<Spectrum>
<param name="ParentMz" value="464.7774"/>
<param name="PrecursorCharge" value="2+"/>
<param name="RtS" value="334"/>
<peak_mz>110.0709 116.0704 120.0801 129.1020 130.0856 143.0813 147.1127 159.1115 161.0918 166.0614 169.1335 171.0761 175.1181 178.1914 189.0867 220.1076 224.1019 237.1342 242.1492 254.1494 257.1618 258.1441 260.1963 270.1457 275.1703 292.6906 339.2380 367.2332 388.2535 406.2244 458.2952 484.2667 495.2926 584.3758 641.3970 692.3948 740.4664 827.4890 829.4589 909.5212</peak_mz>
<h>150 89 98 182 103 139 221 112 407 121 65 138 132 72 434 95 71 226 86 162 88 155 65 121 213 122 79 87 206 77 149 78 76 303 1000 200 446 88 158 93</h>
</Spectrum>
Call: TSVGPVIQK 0.99
Precursor error: +1.4 ppm
Intensity explained: 66%
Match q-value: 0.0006
Order not fixed by the main ion series: P5-V6
Fragment ions: 641.3970 -> y6; 740.4664 -> y7; 189.0867 -> b2; 161.0918 -> a2; 584.3758 -> y5; 147.1127 -> y1; 275.1703 -> y2; 388.2535 -> y3; 129.1020 -> y1-H2O; 254.1494 -> int(VGP); 258.1441 -> y2-NH3; 171.0761 -> b2-H2O; 292.6906 -> y5 2+; 270.1457 -> b3-H2O; 130.0856 -> y1-NH3; 257.1618 -> y2-H2O; 827.4890 -> y8; 367.2332 -> int(GPVI); 242.1492 -> int(IQ)

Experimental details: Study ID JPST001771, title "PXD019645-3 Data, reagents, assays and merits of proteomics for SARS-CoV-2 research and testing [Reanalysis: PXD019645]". Conditions of this sample: material: cells. enzyme=trypsin. MS used: Orbitrap Fusion Lumos.